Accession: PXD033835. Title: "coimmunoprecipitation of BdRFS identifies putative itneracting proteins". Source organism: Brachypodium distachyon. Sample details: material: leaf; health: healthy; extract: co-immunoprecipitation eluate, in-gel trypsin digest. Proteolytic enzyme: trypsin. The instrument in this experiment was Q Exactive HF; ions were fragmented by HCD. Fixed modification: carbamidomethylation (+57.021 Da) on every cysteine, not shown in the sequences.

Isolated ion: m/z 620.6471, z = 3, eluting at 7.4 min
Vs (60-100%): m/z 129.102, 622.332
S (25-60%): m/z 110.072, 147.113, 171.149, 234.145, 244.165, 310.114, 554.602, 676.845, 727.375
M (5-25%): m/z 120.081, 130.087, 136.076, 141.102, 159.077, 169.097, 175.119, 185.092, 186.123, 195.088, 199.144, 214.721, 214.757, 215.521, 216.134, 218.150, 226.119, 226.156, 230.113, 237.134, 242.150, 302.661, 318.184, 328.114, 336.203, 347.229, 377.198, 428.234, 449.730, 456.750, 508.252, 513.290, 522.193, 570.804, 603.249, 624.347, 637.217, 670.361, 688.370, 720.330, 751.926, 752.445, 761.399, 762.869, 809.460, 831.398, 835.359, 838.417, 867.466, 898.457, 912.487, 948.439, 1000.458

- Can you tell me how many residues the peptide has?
  18 amino acid residues.

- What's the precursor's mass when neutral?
  The expression (m/z − 1.00728) × 3 evaluates to 1858.919 Da.

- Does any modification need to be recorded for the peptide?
  None to report.

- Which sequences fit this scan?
  1. VVHGDPDDLGKGGHELSK 99%

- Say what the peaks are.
  - 110.07: imm H
- 129.10: y1-18
- 130.09: y1-17
- 147.11: y1
- 171.15: a2
- 199.14: b2
- 216.13: y2-18
- 234.15: y2
- 310.11: HGD internal
- 328.11: DPD internal
- 336.20: b3
- 347.23: y3
- 428.23: y8^2+
- 456.75: y9^2+
- 508.25: b5
- 513.29: y10^2+
- 554.60: y16^3+
- 570.80: y11^2+
- 676.85: y13^2+
- 720.33: b7
- 727.38: y7
- 762.87: y15^2+
- 831.40: y16^2+
- 835.36: b8
- 912.49: y9
- 948.44: b9